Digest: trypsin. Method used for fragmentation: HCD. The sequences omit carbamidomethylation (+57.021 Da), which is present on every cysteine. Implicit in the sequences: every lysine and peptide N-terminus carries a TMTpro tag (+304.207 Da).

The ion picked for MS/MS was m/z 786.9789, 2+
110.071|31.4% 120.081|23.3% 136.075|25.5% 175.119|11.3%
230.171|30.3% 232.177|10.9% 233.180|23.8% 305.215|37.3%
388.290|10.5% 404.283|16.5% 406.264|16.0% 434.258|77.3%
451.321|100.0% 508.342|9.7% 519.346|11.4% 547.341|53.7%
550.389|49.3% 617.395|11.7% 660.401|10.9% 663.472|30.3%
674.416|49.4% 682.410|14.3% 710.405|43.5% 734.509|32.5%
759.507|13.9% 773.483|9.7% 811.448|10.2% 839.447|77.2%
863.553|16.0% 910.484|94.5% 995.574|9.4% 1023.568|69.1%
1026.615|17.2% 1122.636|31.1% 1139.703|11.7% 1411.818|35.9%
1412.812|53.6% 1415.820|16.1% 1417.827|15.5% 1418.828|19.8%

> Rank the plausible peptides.
ELYEALVK
Assignment confidence: 0.99
Also possible: none close

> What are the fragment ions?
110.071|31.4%[?] 120.081|23.3%[?] 136.075|25.5%[imm(Y)] 175.119|11.3%[?]
230.171|30.3%[?] 232.177|10.9%[?] 233.180|23.8%[?] 305.215|37.3%[cleaved tag]
388.290|10.5%[?] 404.283|16.5%[?] 406.264|16.0%[a1] 434.258|77.3%[b1]
451.321|100.0%[y1] 508.342|9.7%[?] 519.346|11.4%[a2] 547.341|53.7%[b2]
550.389|49.3%[y2] 617.395|11.7%[?] 660.401|10.9%[?] 663.472|30.3%[y3]
674.416|49.4%[?] 682.410|14.3%[a3] 710.405|43.5%[b3] 734.509|32.5%[y4]
759.507|13.9%[?] 773.483|9.7%[?] 811.448|10.2%[a4] 839.447|77.2%[b4]
863.553|16.0%[y5] 910.484|94.5%[b5] 995.574|9.4%[a6] 1023.568|69.1%[b6]
1026.615|17.2%[y6] 1122.636|31.1%[b7] 1139.703|11.7%[y7] 1411.818|35.9%[?]
1412.812|53.6%[?] 1415.820|16.1%[?] 1417.827|15.5%[?] 1418.828|19.8%[?]

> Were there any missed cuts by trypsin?
The peptide contains none.